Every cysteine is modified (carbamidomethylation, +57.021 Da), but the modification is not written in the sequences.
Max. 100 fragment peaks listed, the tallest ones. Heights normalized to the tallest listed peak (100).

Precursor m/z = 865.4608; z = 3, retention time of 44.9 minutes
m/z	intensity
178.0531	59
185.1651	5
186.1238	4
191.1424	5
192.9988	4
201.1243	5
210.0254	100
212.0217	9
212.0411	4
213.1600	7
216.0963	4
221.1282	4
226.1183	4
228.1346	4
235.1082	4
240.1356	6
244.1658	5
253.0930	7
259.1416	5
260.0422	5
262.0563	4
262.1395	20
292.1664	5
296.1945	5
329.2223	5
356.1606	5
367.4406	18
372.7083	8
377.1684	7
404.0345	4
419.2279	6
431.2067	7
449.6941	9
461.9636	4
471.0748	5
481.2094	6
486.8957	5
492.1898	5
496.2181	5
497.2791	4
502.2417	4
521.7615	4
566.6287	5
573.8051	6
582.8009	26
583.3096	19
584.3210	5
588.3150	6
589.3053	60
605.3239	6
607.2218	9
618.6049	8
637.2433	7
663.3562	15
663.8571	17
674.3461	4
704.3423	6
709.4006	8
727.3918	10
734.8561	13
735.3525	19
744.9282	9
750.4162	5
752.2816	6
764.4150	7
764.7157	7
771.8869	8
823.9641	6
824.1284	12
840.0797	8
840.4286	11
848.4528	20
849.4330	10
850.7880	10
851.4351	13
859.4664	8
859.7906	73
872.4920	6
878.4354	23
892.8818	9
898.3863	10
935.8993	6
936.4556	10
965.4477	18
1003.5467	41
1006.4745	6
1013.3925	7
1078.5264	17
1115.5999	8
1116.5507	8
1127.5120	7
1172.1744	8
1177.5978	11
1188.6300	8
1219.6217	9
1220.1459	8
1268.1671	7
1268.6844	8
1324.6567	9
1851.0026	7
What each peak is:
ion	m/z
y5	589.3053
y6	704.3423
y8	965.4477
y9	1078.5264
y10	1177.5978
y11	1324.6567
y16	1851.0026
y22 2+	1219.6217
b6	588.3150
b7 2+	372.7083
b13 2+	709.4006
b16 2+	872.4920
b18 2+	1003.5467
y2-NH3	259.1416
b7-NH3	727.3918
b14-NH3 2+	750.4162
precursor-H2O 3+	859.4664
precursor-NH3 3+	859.7906
First choice: RSSSGLRPSKTLFVINFDAQNTR
Confidence: 0.90
Modifications: none
Calculated mass: 2593.3725 Da
Error: -4.6 ppm
Share of listed intensity explained: 28%
Backbone bonds with an ion: 10 of 22
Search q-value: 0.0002
Residues the ladder does not order: S2-L6, P8-L12, A19-R23

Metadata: organism=Arabidopsis thaliana. Experimental condition: strain: Col-0; material: seedlings; time: 2 weeks old. The sample was digested using trypsin. Instrument = Q Exactive; fragmentation = HCD.